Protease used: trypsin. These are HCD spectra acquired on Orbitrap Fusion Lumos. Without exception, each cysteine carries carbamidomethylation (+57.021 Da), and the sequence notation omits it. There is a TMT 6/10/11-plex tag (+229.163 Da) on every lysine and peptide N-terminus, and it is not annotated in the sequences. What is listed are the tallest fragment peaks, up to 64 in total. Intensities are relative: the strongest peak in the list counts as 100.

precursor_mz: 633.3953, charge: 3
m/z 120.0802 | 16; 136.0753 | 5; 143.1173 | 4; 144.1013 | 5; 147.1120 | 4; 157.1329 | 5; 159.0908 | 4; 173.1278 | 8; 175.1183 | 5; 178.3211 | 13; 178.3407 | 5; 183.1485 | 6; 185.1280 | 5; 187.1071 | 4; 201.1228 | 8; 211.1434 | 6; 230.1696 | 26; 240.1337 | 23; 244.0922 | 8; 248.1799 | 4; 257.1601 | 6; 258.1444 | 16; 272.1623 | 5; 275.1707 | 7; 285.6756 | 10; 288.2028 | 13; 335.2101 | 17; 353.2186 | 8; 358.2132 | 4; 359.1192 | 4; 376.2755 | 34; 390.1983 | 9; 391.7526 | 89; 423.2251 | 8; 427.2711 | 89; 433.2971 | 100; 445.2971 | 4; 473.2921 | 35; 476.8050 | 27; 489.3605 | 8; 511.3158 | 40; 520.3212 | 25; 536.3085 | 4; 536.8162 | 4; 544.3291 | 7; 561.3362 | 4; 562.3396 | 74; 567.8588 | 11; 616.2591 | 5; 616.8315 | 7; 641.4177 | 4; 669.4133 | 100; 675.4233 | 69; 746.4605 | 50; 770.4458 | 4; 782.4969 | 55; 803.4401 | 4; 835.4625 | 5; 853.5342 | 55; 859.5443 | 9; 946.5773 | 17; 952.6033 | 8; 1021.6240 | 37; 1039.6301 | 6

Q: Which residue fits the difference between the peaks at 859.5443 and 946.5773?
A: Gap of 87.0330 observed, consistent with residue mass 87.0320 for serine (S).

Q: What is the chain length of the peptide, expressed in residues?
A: It contains 15 residues.

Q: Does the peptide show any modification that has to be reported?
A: No modifications to list.

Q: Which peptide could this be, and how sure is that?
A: SGVPVLAVSLALEGK
Confidence: near certain
Other possibilities: nothing close

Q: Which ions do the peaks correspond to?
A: 157.1329: int. LA-CO, 173.1278: int. SL-CO, 185.1280: int. LA, 187.1071: int. VS, 201.1228: int. SL, 230.1696: tag ion, 240.1337: int. AVS-H2O, 258.1444: int. AVS, 272.1623: int. SLA, 353.2186: int. GVPV, 376.2755: y1, 433.2971: y2, 445.2971: a3, 473.2921: b3, 544.3291: y3-H2O, 562.3396: y3, 641.4177: a5, 669.4133: b5, 675.4233: y4, 746.4605: y5, 782.4969: b6, 853.5342: b7, 859.5443: y6, 946.5773: y7, 952.6033: b8, 1021.6240: b9-H2O, 1039.6301: b9